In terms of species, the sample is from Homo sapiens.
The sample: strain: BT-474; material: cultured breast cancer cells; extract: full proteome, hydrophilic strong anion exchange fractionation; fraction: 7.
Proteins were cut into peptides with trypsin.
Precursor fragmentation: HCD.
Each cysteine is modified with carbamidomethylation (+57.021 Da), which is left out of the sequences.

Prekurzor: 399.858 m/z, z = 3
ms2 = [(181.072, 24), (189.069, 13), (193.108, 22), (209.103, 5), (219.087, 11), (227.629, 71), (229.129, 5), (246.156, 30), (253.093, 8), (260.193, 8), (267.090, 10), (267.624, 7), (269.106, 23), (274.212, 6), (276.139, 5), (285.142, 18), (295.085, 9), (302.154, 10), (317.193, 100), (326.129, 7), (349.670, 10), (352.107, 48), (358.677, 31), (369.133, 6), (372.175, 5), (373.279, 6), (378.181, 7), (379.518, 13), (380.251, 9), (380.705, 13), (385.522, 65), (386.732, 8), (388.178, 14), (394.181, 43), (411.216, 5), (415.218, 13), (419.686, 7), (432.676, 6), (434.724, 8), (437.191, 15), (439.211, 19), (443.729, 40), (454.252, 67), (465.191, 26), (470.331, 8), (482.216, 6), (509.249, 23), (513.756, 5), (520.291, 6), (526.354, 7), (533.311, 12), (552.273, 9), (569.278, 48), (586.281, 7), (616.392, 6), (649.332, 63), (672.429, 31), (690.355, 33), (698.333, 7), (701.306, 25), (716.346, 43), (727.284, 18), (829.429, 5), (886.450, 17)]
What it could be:
1. [Carbamyl]-HMGLFDHAAR | 99%
Elemental formula: C51H76N18O14S
Backbone bonds with an ion: 8 of 9
Source protein: Isocitrate dehydrogenase [NAD] subunit alpha, mitochondrial (IDH3A, P50213)
Residues: 317-326
Neutral mass: 1196.552 Da
Order taken from the database: A9-R10
Peak identities:
| m/z | ion |
|---|---|
| 317.193 | y(3) |
| 227.629 | y(4) 2+ |
| 454.252 | y(4) |
| 569.278 | y(5) |
| 394.181 | parent-NH3 3+ |
| 716.346 | y(6) |
| 443.729 | y(8) 2+ |
| 358.677 | y(6) 2+ |
| 246.156 | y(2) |
| 181.072 | b(1) |
| 509.249 | y(9) 2+ |
| 285.142 | y(5) 2+ |
| 886.450 | y(8) |
| 415.218 | y(7) 2+ |
| 189.069 | int. MG |
| 302.154 | int. MGL |
| 349.670 | y(6)-H2O 2+ |
| 434.724 | y(8)-H2O 2+ |
| 253.093 | int. DH |
| 698.333 | y(6)-H2O |
| 369.133 | b(3) |
| 482.216 | b(4) |
| 229.129 | y(2)-NH3 |
| 209.103 | int. HA |
| 276.139 | y(5)-H2O 2+ |
| 829.429 | y(7) |